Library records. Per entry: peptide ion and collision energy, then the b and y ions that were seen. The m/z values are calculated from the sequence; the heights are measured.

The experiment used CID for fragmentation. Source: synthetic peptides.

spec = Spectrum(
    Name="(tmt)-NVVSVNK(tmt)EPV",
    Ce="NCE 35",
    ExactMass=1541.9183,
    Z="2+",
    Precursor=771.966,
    ms2={
    344.1816: (9, "y(3)"),
    443.2816: (12, "b(2)"),
    542.3500: (11, "b(3)"),
    600.3793: (16, "b(7)++"),
    629.3820: (5, "b(4)"),
    664.9006: (100, "b(8)++"),
    701.4395: (4, "y(4)"),
    713.4269: (7, "b(9)++"),
    728.4504: (5, "b(5)"),
    815.4824: (8, "y(5)"),
    842.4933: (3, "b(6)"),
    914.5508: (4, "y(6)"),
    1001.5829: (16, "y(7)"),
    1100.6512: (12, "y(8)"),
    1199.7197: (4, "y(9)"),
    1328.7938: (2, "b(8)")
}
)

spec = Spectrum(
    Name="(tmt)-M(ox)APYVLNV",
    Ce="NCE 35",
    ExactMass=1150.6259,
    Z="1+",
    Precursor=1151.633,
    ms2={
    377.2056: (8, "b(1)"),
    448.2427: (21, "b(2)"),
    545.2955: (2, "b(3)"),
    704.3978: (26, "y(6)"),
    708.3588: (24, "b(4)"),
    775.4349: (18, "y(7)"),
    807.4272: (84, "b(5)"),
    920.5113: (100, "b(6)"),
    1034.5542: (62, "b(7)")
}
)

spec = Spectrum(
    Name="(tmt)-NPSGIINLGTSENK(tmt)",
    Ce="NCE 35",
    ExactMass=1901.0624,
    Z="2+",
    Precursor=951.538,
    ms2={
    344.2131: (45, "b(1)"),
    376.2757: (14, "y(1)"),
    441.2659: (4, "b(2)"),
    489.2769: (2, "y(7)++"),
    490.3187: (27, "y(2)"),
    528.2979: (11, "b(3)"),
    546.2983: (1, "y(8)++"),
    585.3194: (34, "b(4)"),
    602.8404: (1, "y(9)++"),
    619.3613: (11, "y(3)"),
    687.8931: (2, "y(11)++"),
    698.4034: (56, "b(5)"),
    706.3933: (22, "y(4)"),
    779.9355: (19, "y(13)++"),
    807.4410: (23, "y(5)"),
    811.4875: (43, "b(6)"),
    864.4624: (100, "y(6)"),
    925.5305: (44, "b(7)"),
    977.5465: (35, "y(7)"),
    1038.6145: (39, "b(8)"),
    1091.5895: (71, "y(8)"),
    1095.6360: (11, "b(9)"),
    1196.6836: (8, "b(10)"),
    1204.6735: (55, "y(9)"),
    1283.7157: (4, "b(11)"),
    1317.7576: (7, "y(10)"),
    1374.7791: (16, "y(11)"),
    1412.7583: (15, "b(12)"),
    1461.8110: (5, "y(12)"),
    1526.8011: (9, "b(13)"),
    1558.8638: (66, "y(13)")
}
)

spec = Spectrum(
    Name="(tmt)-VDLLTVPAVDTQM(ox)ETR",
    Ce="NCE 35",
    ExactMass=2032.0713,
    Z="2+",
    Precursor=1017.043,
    ms2={
    444.2656: (47, "b(2)"),
    557.3496: (26, "b(3)"),
    670.4337: (37, "b(4)"),
    771.4814: (42, "b(5)"),
    781.3509: (32, "y(6)"),
    852.9273: (79, "y(15)++"),
    870.5498: (68, "b(6)"),
    896.3778: (5, "y(7)"),
    1163.5361: (100, "y(10)"),
    1252.7350: (26, "b(10)"),
    1262.6045: (16, "y(11)"),
    1363.6522: (21, "y(12)"),
    1476.7363: (11, "y(13)"),
    1589.8203: (16, "y(14)")
}
)

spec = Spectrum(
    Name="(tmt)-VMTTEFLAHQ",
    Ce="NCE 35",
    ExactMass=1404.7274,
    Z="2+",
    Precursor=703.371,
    ms2={
    284.1353: (16, "y(2)"),
    329.2386: (3, "b(1)"),
    355.1725: (6, "y(3)"),
    460.2791: (4, "b(2)"),
    468.2565: (2, "y(4)"),
    561.3268: (4, "b(3)"),
    615.3250: (7, "y(5)"),
    630.3364: (45, "b(9)++"),
    662.3745: (3, "b(4)"),
    791.4171: (25, "b(5)"),
    938.4855: (32, "b(6)"),
    946.4629: (2, "y(8)"),
    1051.5696: (39, "b(7)"),
    1077.5034: (4, "y(9)"),
    1122.6067: (100, "b(8)"),
    1259.6655: (2, "b(9)")
}
)

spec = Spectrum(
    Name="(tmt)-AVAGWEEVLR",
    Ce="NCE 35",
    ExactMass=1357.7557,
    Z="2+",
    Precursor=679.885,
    ms2={
    288.2030: (4, "y(2)"),
    301.2073: (65, "b(1)"),
    387.2714: (44, "y(3)"),
    400.2757: (60, "b(2)"),
    444.7323: (1, "y(7)++"),
    471.3128: (46, "b(3)"),
    516.3140: (72, "y(4)"),
    528.3343: (34, "b(4)"),
    529.7851: (4, "y(9)++"),
    645.3566: (11, "y(5)"),
    714.4136: (49, "b(5)"),
    831.4359: (13, "y(6)"),
    843.4562: (78, "b(6)"),
    888.4574: (59, "y(7)"),
    959.4945: (89, "y(8)"),
    972.4988: (100, "b(7)"),
    1058.5629: (64, "y(9)"),
    1071.5673: (51, "b(8)"),
    1184.6512: (37, "b(9)")
}
)

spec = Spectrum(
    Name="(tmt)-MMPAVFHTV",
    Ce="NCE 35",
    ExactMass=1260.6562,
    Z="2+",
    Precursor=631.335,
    ms2={
    356.1928: (6, "y(3)"),
    361.2107: (2, "b(1)"),
    385.7134: (2, "y(7)++"),
    492.2512: (5, "b(2)"),
    503.2613: (4, "y(4)"),
    522.2720: (54, "b(7)++"),
    572.7959: (100, "b(8)++"),
    602.3297: (1, "y(5)"),
    660.3411: (5, "b(4)"),
    759.4095: (28, "b(5)"),
    770.4196: (2, "y(7)"),
    906.4779: (52, "b(6)"),
    1043.5367: (2, "b(7)")
}
)

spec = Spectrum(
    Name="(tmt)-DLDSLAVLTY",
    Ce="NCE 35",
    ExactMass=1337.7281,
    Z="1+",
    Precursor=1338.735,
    ms2={
    458.2812: (2, "b(2)"),
    573.3082: (24, "b(3)"),
    660.3402: (9, "b(4)"),
    773.4243: (23, "b(5)"),
    844.4614: (64, "b(6)"),
    943.5298: (100, "b(7)"),
    1056.6139: (78, "b(8)"),
    1157.6615: (36, "b(9)")
}
)

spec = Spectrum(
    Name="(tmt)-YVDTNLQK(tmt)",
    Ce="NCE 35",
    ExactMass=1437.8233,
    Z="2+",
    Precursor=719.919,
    ms2={
    376.2757: (20, "y(1)"),
    393.2336: (26, "b(1)"),
    492.3019: (17, "b(2)"),
    504.3343: (15, "y(2)"),
    607.3289: (100, "b(3)"),
    617.4184: (11, "y(3)"),
    708.3766: (5, "b(4)"),
    731.4613: (8, "y(4)"),
    822.4195: (12, "b(5)"),
    832.5090: (87, "y(5)"),
    935.5035: (13, "b(6)"),
    947.5359: (29, "y(6)"),
    1046.6044: (28, "y(7)"),
    1063.5621: (14, "b(7)")
}
)

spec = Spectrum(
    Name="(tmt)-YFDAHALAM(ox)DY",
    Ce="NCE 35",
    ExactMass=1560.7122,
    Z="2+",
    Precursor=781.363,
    ms2={
    297.1081: (1, "y(2)"),
    393.2336: (3, "b(1)"),
    418.6840: (4, "y(7)++"),
    432.2161: (24, "b(5)++"),
    444.1435: (11, "y(3)"),
    454.2025: (1, "y(8)++"),
    467.7346: (48, "b(6)++"),
    515.1806: (12, "y(4)"),
    524.2767: (38, "b(7)++"),
    540.3019: (2, "b(2)"),
    559.7952: (60, "b(8)++"),
    628.2647: (8, "y(5)"),
    633.3129: (55, "b(9)++"),
    655.3289: (57, "b(3)"),
    690.8264: (100, "b(10)++"),
    699.3018: (15, "y(6)"),
    726.3660: (27, "b(4)"),
    836.3607: (6, "y(7)"),
    863.4249: (36, "b(5)"),
    907.3978: (28, "y(8)"),
    934.4620: (38, "b(6)"),
    1022.4247: (1, "y(9)"),
    1047.5461: (45, "b(7)"),
    1118.5833: (23, "b(8)"),
    1169.4932: (1, "y(10)")
}
)

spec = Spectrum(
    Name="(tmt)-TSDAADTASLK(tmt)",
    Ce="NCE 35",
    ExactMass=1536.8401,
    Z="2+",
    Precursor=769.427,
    ms2={
    331.2179: (8, "b(1)"),
    376.2757: (26, "y(1)"),
    418.2499: (6, "b(2)"),
    489.3598: (13, "y(2)"),
    503.2925: (3, "y(8)++"),
    533.2769: (100, "b(3)"),
    576.3918: (21, "y(3)"),
    604.3140: (14, "b(4)"),
    647.4290: (16, "y(4)"),
    675.3511: (16, "b(5)"),
    748.4766: (91, "y(5)"),
    790.3781: (80, "b(6)"),
    863.5035: (18, "y(6)"),
    891.4257: (8, "b(7)"),
    934.5406: (14, "y(7)"),
    962.4628: (13, "b(8)"),
    1005.5778: (84, "y(8)"),
    1049.4949: (10, "b(9)"),
    1120.6047: (6, "y(9)"),
    1162.5789: (8, "b(10)"),
    1207.6367: (12, "y(10)")
}
)

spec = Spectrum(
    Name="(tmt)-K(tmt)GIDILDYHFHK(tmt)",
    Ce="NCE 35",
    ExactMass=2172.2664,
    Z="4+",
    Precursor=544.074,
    ms2={
    257.1710: (4, "y(2)++"),
    330.7052: (4, "y(3)++"),
    376.2757: (10, "y(1)"),
    399.2346: (3, "y(4)++"),
    436.7839: (9, "b(4)++"),
    472.9206: (1, "y(9)+++"),
    480.7663: (52, "y(5)++"),
    493.3260: (2, "b(5)++"),
    505.2975: (7, "b(9)+++"),
    513.3347: (16, "y(2)"),
    529.6224: (4, "y(11)+++"),
    549.8680: (1, "b(6)++"),
    554.3203: (1, "b(10)+++"),
    600.0066: (3, "b(11)+++"),
    607.3815: (100, "b(7)++"),
    651.3638: (4, "y(8)++"),
    660.4031: (10, "y(3)"),
    688.9131: (21, "b(8)++"),
    708.8773: (2, "y(9)++"),
    757.5336: (9, "b(3)"),
    830.9768: (3, "b(10)++")
}
)

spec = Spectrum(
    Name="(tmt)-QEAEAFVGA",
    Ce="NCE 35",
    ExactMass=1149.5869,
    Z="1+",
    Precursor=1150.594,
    ms2={
    358.2288: (2, "b(1)"),
    487.2714: (9, "b(2)"),
    558.3085: (8, "b(3)"),
    687.3511: (28, "b(4)"),
    758.3882: (40, "b(5)"),
    905.4566: (84, "b(6)"),
    1004.5250: (100, "b(7)"),
    1061.5465: (24, "b(8)")
}
)

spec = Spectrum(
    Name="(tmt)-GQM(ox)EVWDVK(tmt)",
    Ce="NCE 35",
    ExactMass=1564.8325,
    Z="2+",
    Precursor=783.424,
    ms2={
    287.1917: (2, "b(1)"),
    376.2757: (16, "y(1)"),
    415.2502: (5, "b(2)"),
    475.3441: (100, "y(2)"),
    562.2856: (2, "b(3)"),
    590.3711: (9, "y(3)"),
    691.3282: (7, "b(4)"),
    776.4504: (8, "y(4)"),
    790.3967: (4, "b(5)"),
    875.5188: (9, "y(5)"),
    976.4760: (5, "b(6)"),
    1004.5614: (3, "y(6)"),
    1091.5029: (57, "b(7)"),
    1151.5968: (2, "y(7)"),
    1190.5713: (9, "b(8)")
}
)